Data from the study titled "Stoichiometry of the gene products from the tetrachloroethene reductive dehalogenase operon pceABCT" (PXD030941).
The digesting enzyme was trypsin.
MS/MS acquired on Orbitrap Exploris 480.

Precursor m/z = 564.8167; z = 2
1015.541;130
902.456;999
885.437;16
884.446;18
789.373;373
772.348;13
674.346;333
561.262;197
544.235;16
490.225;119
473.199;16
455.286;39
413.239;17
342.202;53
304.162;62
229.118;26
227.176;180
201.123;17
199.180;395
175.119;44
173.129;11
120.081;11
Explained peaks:
mz,ion
175.119,y1
304.162,y2
490.225,y4
561.262,y5
674.346,y6
789.373,y7
902.456,y8
1015.541,y9
227.176,b2
455.286,b4
473.199,y4-NH3
544.235,y5-NH3
772.348,y7-NH3
884.446,y8-H2O
885.437,y8-NH3
199.180,a2
201.123,internal LD-CO
229.118,internal LD
342.202,internal ILD
413.239,internal LDLA
Ranking:
* IILDLAGEER, 99%
Modified residues: none
Molecular formula: C49H85N13O17
Monoisotopic mass: 1127.6186 Da
Explained intensity: 99%
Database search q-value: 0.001
Order taken from the database: G7-E8